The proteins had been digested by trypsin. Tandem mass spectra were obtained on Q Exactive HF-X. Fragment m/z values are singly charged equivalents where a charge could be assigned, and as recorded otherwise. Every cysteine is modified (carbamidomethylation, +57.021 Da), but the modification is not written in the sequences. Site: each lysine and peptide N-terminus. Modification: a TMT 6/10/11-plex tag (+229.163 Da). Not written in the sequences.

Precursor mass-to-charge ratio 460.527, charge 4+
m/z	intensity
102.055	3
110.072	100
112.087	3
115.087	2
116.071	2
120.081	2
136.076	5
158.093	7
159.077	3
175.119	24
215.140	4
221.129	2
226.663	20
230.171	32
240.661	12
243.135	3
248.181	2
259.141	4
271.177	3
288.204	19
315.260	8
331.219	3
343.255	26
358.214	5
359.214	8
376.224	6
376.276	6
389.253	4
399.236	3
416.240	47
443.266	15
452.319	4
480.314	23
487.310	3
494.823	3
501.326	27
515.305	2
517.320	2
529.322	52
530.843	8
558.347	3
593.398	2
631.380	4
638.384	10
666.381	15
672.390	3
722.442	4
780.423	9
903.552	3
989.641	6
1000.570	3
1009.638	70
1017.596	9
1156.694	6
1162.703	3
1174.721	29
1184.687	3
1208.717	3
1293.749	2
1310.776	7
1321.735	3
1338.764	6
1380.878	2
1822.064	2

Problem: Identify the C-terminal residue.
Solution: Arginine, symbol R.

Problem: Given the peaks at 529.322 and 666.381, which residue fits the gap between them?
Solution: Difference 137.059, in line with histidine (H) (residue mass 137.059).

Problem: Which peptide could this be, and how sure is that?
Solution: {"EGLHNAKEILTR": 0.99}

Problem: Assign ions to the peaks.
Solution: imm. H (110.072), b3 (529.322), b2 (416.240), intact tag (230.171), a3 (501.326), y1 (175.119), b4 (666.381), a4 (638.384), b5 (780.423), b1 (359.214), y1-NH3 (158.093), y9 (1310.776), y8-NH3 (1156.694), y2-NH3 (259.141), internal-LT (215.140), y3 (389.253), y5 (631.380), internal-KE (487.310), b7 (1208.717), imm. R-NH3 (112.087), internal-EI (243.135), y6 2+ (494.823), imm. E (102.055), a1 (331.219), internal-NAKE (672.390), internal-AKE (558.347), y9-NH3 (1293.749)

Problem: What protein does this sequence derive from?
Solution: Hexokinase-1 (HK1, P19367), residues 347 to 358.

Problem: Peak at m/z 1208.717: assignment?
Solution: m/z 1208.717, ion b7, the first 7 residues (EGLHNAK), charge 1+.

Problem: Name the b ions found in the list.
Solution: b1, b2, b3, b4, b5 and b7.

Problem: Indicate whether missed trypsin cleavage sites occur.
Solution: Missed cleavages: 1; C-terminal to K7.